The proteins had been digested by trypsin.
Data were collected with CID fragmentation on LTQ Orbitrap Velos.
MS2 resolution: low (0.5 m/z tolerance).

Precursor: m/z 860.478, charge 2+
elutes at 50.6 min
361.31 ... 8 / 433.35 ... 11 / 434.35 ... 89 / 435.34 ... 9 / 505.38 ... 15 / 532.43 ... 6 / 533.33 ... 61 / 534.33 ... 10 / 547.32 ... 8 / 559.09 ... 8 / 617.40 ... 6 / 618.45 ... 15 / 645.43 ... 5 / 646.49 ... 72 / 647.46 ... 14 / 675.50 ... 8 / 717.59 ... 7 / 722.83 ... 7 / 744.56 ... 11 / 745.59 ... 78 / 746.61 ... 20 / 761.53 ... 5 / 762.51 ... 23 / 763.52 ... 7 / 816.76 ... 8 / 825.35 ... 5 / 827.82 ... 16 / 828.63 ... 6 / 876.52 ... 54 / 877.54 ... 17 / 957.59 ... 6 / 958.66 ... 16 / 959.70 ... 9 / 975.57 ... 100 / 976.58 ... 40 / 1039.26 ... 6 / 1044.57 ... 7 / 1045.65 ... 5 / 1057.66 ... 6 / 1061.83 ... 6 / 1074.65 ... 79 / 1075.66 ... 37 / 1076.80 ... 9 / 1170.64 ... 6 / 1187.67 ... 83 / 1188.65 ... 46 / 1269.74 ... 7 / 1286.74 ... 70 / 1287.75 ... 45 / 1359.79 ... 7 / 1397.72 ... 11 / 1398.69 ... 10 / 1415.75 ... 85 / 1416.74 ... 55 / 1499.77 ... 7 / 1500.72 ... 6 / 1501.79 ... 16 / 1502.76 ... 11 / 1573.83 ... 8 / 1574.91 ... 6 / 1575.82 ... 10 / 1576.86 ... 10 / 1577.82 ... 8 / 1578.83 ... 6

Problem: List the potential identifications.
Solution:
#1 (itraq8)-EVLVVNSQGEVSR, 99%

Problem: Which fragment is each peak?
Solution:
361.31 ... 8 y3 / 433.35 ... 11 n/a / 434.35 ... 89 b1 / 435.34 ... 9 b1 M+1 / 505.38 ... 15 a2 / 532.43 ... 6 n/a / 533.33 ... 61 b2 / 534.33 ... 10 b2 M+1 / 547.32 ... 8 y5 / 559.09 ... 8 n/a / 617.40 ... 6 n/a / 618.45 ... 15 a3 / 645.43 ... 5 n/a / 646.49 ... 72 b3 / 647.46 ... 14 b3 M+1 / 675.50 ... 8 y6 / 717.59 ... 7 a4 / 722.83 ... 7 n/a / 744.56 ... 11 n/a / 745.59 ... 78 b4 / 746.61 ... 20 b4 M+1 / 761.53 ... 5 n/a / 762.51 ... 23 y7 / 763.52 ... 7 y7 M+1 / 816.76 ... 8 a5 / 825.35 ... 5 n/a / 827.82 ... 16 n/a / 828.63 ... 6 n/a / 876.52 ... 54 y8 / 877.54 ... 17 y8 M+1 / 957.59 ... 6 y9-H2O / 958.66 ... 16 b6 / 959.70 ... 9 b6 M+1 / 975.57 ... 100 y9 / 976.58 ... 40 y9 M+1 / 1039.26 ... 6 n/a / 1044.57 ... 7 n/a / 1045.65 ... 5 b7 / 1057.66 ... 6 y10-NH3 / 1061.83 ... 6 n/a / 1074.65 ... 79 y10 / 1075.66 ... 37 y10 M+1 / 1076.80 ... 9 n/a / 1170.64 ... 6 y11-NH3 / 1187.67 ... 83 y11 / 1188.65 ... 46 y11 M+1 / 1269.74 ... 7 y12-NH3 / 1286.74 ... 70 y12 / 1287.75 ... 45 y12 M+1 / 1359.79 ... 7 b10 / 1397.72 ... 11 n/a / 1398.69 ... 10 n/a / 1415.75 ... 85 n/a / 1416.74 ... 55 n/a / 1499.77 ... 7 n/a / 1500.72 ... 6 n/a / 1501.79 ... 16 n/a / 1502.76 ... 11 n/a / 1573.83 ... 8 n/a / 1574.91 ... 6 n/a / 1575.82 ... 10 n/a / 1576.86 ... 10 n/a / 1577.82 ... 8 n/a / 1578.83 ... 6 n/a